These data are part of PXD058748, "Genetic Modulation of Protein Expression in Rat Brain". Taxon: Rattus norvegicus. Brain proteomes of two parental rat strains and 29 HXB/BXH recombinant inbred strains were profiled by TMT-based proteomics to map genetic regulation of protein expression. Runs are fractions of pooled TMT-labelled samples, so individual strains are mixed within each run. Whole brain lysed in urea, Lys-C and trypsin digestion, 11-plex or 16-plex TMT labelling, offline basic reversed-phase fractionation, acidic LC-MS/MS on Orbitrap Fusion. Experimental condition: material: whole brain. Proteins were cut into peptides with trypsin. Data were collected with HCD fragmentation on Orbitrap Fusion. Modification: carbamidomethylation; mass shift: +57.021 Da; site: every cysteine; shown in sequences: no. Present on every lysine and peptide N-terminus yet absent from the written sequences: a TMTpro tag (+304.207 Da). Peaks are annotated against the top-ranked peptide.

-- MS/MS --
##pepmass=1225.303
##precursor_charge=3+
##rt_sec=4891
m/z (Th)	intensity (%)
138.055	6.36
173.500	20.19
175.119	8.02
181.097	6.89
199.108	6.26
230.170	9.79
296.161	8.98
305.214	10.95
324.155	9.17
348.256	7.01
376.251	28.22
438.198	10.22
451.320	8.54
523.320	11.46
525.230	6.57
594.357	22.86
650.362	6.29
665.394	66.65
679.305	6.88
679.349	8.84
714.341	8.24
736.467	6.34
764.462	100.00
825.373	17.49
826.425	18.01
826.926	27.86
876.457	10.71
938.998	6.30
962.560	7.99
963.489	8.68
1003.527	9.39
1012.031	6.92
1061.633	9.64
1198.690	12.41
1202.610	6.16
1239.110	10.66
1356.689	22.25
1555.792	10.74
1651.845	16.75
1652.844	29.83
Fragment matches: 175.119 y_1, 650.362 y_5, 876.457 y_7, 963.489 y_8, 1202.610 y_11, 1356.689 y_13, 1651.845 y_16, 826.425 y_16 2+, 376.251 b_1, 523.320 b_2, 594.357 b_3, 665.394 b_4, 764.462 b_5, 962.560 b_7, 1061.633 b_8, 1198.690 b_9, 1012.031 b_17 2+, 938.998 b_16-H2O 2+, 1003.527 b_17-NH3 2+, 348.256 a_1, 736.467 a_5, 181.097 int(PT-H2O), 199.108 int(PT), 296.161 int(PPT), 324.155 int(PPE), 438.198 int(PPEN), 525.230 int(PPENS), 305.214 intact tag, 826.926 y_16 2+ iso1, 1652.844 y_16 iso1
Call: AFAAVPTVHPPENSATQPPTPGPAASPEQLSFR
Match confidence: 90%
Modifications: only the fixed ones | Theoretical neutral mass: 3672.8861 Da | Bonds covered: 15 of 32 | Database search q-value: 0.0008 | Organism: Rattus norvegicus | Precursor neutral mass: 3672.887 Da | Order not shown by the fragments: P6-T7, P10-Q17, P18-T20, P21-G22, P23-A25, P27-E28, Q29-F32